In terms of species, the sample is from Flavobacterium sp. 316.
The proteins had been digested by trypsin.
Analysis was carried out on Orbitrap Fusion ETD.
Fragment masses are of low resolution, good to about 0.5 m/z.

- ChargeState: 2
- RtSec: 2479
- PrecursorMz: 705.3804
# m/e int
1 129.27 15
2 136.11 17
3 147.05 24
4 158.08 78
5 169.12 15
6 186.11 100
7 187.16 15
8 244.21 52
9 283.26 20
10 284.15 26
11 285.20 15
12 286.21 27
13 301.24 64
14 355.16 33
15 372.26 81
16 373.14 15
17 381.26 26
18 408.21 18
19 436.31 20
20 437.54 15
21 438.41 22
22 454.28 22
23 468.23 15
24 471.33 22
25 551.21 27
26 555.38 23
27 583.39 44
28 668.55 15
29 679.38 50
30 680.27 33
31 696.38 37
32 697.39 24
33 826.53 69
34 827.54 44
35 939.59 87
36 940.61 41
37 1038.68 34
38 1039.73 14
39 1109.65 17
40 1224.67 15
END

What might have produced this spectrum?
NADAVLFGAIGHPK, 99%

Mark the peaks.
147.05 → y1
244.21 → y2
381.26 → y3
438.41 → y4
679.38 → y7
826.53 → y8
939.59 → y9
1038.68 → y10
1109.65 → y11
555.38 → y11(2+)
1224.67 → y12
186.11 → b2
301.24 → b3
372.26 → b4
471.33 → b5
169.12 → b2-NH3
283.26 → b3-H2O
284.15 → b3-NH3
355.16 → b4-NH3
454.28 → b5-NH3
158.08 → a2
696.38 → prec-H2O(2+)
373.14 → b4 iso1
827.54 → y8 iso1
940.61 → y9 iso1
1039.73 → y10 iso1

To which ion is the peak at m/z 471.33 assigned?
The peak at m/z 471.33 belongs to b5, i.e. the first 5 residues (NADAV), charge 1+.

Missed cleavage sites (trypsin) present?
It has none.